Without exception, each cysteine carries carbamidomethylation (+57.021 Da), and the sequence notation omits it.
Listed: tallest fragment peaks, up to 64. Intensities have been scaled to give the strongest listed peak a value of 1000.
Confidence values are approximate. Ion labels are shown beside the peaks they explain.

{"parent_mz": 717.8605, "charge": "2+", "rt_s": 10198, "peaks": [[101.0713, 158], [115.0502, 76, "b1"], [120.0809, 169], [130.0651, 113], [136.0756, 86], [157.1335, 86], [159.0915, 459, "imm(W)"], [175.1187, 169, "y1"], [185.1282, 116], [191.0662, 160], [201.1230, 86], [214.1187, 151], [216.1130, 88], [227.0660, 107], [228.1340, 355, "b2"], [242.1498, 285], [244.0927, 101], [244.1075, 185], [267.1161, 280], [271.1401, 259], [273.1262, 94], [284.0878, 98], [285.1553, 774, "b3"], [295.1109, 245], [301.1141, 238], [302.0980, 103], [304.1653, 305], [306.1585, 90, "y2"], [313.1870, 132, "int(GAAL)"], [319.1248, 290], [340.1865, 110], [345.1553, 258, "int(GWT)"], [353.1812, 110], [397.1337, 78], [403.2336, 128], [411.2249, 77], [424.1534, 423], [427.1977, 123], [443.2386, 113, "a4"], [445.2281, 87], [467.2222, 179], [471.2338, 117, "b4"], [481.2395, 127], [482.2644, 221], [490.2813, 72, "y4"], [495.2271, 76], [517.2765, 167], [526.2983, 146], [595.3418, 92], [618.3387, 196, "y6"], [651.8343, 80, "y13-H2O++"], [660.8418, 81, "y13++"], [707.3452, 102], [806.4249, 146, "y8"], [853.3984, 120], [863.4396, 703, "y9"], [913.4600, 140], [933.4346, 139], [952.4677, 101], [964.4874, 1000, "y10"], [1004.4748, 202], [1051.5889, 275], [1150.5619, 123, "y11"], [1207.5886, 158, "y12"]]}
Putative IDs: {"[Carbamyl]-ALGWTGSTGAALMR": "99%"}
Modifications: carbamylation on the N-terminus | Chemical formula: C61H99N19O19S | Theoretical neutral mass: 1433.7085 Da | Error: -1.5 ppm | Matched intensity: 42% | Backbone bonds with an ion: 10 of 13 | From protein: Cytoplasmic 60S subunit biogenesis factor ZNF622 (ZNF622, Q969S3) | Location: 428-441 | Observed mass: 1433.706 Da

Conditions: Source species: Homo sapiens. Conditions of this sample: material: cells; strain: 143B.TK- and its rho0 derivative (mixed); method: SILAC labelling, Q Exactive; silac mix: rho0 cells versus parental 143B.TK- cells. Proteolysis was carried out with trypsin. Fragmentation type: HCD.